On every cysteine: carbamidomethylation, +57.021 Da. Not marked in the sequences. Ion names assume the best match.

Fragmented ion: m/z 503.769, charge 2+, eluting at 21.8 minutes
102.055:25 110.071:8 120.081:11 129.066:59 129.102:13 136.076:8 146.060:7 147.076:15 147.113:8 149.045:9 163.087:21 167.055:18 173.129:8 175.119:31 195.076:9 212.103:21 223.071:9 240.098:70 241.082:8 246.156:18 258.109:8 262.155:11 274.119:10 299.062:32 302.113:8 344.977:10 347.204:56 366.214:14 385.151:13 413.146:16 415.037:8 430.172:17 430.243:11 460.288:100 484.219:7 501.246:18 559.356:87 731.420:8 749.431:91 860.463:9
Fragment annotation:
| m/z | ion |
|---|---|
| 175.119 | y1 |
| 246.156 | y2 |
| 347.204 | y3 |
| 460.288 | y4 |
| 559.356 | y5 |
| 749.431 | y6 |
| 258.109 | b2 |
| 731.420 | y6-H2O |
| 366.214 | y6-H2O²⁺ |
| 860.463 | y7-NH3 |
| 430.243 | y7-H2O²⁺ |
| 240.098 | b2-H2O |
| 241.082 | b2-NH3 |
| 430.172 | b3-H2O |
| 102.055 | a1 |
First choice: EQW[Trp->Kynurenin]VLTAR (highly likely, 90%)
Modified residues: oxidation to kynurenine on W3; Chemical formula: C44H71N13O14; Explained intensity: 61%; Bond coverage: 6 of 7; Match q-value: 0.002; Protein match: Hepatocyte growth factor-like protein (Mst1, P26928); Protein positions: 519-526; Organism: Mus musculus; Observed mass: 1005.523 Da

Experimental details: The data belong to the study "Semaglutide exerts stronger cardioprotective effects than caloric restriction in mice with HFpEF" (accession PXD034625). The sample was taken from Mus musculus. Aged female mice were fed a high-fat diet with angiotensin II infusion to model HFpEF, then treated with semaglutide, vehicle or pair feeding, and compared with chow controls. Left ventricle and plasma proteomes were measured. Conditions of this sample: material: blood plasma. The enzyme used for digestion was trypsin. Method used for fragmentation: HCD.